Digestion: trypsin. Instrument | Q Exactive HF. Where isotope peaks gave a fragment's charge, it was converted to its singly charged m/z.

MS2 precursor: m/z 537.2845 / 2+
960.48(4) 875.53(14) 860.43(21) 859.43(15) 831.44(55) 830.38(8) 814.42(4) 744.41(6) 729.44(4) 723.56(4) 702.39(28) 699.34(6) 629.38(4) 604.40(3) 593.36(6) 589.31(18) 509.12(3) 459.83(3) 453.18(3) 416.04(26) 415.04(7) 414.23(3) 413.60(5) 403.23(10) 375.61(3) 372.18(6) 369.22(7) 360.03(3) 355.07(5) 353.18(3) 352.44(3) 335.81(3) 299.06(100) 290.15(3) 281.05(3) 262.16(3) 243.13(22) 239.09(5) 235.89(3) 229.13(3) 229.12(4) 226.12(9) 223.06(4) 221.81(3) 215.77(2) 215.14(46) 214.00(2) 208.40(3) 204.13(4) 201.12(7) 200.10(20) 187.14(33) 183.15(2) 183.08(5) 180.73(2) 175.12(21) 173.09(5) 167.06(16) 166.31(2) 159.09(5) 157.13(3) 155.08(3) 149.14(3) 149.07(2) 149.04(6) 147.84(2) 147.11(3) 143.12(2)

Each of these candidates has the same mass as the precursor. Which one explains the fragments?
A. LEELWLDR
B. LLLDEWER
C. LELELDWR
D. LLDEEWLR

LEELWLDR, choice A. The counts of b and y ions that match are 9 for A, 2 for B, 5 for C and 2 for D.

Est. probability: 99%
Peaks accounted for: 159.09 [immonium W] | 175.12 [y1] | 215.14 [a2] | 243.13 [b2] | 290.15 [y2] | 372.18 [b3] | 403.23 [y3] | 589.31 [y4] | 702.39 [y5] | 831.44 [y6] | 960.48 [y7]